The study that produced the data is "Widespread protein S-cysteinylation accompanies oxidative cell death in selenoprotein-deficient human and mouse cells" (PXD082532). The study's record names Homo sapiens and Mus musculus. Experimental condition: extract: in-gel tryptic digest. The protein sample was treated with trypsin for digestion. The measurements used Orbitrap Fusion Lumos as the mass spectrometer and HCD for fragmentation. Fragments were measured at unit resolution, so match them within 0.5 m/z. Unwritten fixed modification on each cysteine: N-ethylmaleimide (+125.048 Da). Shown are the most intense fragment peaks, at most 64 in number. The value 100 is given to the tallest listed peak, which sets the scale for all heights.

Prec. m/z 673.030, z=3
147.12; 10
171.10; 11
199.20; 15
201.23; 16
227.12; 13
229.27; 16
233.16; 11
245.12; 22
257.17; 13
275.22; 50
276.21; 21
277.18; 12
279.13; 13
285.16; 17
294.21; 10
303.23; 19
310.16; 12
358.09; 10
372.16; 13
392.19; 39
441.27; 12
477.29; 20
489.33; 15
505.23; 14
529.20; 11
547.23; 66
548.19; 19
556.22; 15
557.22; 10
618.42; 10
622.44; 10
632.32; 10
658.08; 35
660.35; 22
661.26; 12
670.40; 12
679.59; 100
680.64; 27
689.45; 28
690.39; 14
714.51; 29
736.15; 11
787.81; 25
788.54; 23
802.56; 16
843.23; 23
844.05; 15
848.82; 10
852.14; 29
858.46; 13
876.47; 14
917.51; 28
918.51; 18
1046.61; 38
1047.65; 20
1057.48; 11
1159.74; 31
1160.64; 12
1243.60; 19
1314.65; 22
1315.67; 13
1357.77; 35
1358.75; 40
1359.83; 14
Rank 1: (ac)-IFEDIPTLEDLAETLKK, highly likely, 85%
Modifications: acetylation on the N-terminus | Chemical formula: C92H149N19O31 | Explained intensity: 50% | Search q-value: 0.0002 | From protein: Gamma-interferon-inducible protein 16 (IFI16, Q16666) | Order not shown by the fragments: I1-F2, E3-D4, P6-T7, T14-L15
Assigned peaks: 147.12 y1; 257.17 y2-H2O; 275.22 y2; 285.16 b2-H2O; 303.23 b2; 477.29 b8-H2O²⁺; 489.33 y4; 547.23 b4; 548.19 b4 isotope; 618.42 y5; 632.32 a5; 660.35 b5; 661.26 b5 isotope; 670.40 y12-H2O²⁺; 679.59 y12²⁺; 689.45 y6; 690.39 y6 isotope; 736.15 y13²⁺; 802.56 y7; 858.46 b7; 917.51 y8; 918.51 y8 isotope; 1046.61 y9; 1047.65 y9 isotope; 1159.74 y10; 1160.64 y10 isotope; 1357.77 y12